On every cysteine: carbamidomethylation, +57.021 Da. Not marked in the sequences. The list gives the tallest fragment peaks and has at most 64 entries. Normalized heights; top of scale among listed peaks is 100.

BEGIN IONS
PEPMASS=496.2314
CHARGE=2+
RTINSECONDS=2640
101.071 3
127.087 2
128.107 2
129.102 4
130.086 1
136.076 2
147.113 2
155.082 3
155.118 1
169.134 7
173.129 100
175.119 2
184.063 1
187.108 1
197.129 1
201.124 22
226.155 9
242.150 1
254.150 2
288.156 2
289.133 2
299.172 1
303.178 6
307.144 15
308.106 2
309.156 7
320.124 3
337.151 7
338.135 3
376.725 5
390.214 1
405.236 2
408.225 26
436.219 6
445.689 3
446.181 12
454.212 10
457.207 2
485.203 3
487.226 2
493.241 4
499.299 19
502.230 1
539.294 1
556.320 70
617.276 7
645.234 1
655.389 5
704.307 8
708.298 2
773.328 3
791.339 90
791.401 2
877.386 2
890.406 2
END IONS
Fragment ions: y1 +K 147.113; y2 +C 307.144; y3 +F 454.212; y4 +Y 617.276; y5 +S 704.307; y6 +S 791.339; y7 +V 890.406; b2 +TV 201.124; b3 +S 288.156; y1-H2O 129.102; y1-NH3 130.086; y2-H2O 289.133; y6-H2O 773.328; a2 173.129; p-H2O²⁺ 487.226; int(VS) 187.108; int(FC) 308.106; int(SSY-H2O) 320.124; int(SSY) 338.135; int(SSYF) 485.203; imm(Y) 136.076
Assignment: TVSSYFCK
Confidence: 0.99
Mods: only the fixed ones | Molecular formula: C44H66N10O14S | Calculated mass: 990.4481 Da | Precursor error: +0.2 ppm | Bond coverage: 7 of 7 | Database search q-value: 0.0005 | Protein's organism: Homo sapiens | Observed mass: 990.448 Da | Peptide ends: one end was not made by the enzyme | Residues whose order the peaks leave open: none

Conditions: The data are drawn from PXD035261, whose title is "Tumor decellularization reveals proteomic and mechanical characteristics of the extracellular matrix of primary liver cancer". The material is from Homo sapiens. Proteins were cut into peptides with trypsin. Acquired on Orbitrap Fusion Lumos with HCD.